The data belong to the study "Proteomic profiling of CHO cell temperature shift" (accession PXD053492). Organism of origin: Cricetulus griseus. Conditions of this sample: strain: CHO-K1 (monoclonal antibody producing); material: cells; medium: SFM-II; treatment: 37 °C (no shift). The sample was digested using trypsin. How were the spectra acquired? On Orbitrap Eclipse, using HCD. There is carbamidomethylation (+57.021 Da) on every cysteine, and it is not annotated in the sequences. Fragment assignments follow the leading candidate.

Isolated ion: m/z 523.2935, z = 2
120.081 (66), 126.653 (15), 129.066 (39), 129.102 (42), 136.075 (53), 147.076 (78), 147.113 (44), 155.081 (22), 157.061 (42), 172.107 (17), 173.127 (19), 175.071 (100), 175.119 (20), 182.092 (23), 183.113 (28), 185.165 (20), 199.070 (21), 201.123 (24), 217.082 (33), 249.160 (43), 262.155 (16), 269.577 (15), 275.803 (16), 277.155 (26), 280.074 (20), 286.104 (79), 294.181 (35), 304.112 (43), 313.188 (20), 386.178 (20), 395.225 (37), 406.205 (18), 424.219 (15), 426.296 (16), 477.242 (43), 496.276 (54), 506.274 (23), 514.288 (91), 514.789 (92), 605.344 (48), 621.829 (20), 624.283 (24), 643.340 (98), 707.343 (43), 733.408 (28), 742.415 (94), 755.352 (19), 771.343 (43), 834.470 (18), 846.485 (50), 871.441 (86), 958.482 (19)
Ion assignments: a2 at 172.107; y1 at 175.119; b2-H2O at 182.092; y2 at 262.155; b3 at 313.188; b4-NH3 at 424.219; y4 at 506.274; precursor-H2O++ at 514.288; precursor-NH3++ at 514.789; y5 at 605.344; y6 at 733.408; y7 at 846.485
Sequence: QALQVMISR
Estimated confidence: confident
Lower-ranked matches: none found
Theoretical neutral mass: 1044.5750 Da
Precursor error: -2.4 ppm
Explained intensity: 22%
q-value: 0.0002
Observed mass: 1044.572 Da
Order not shown by the fragments: Q1-A2, M6-I7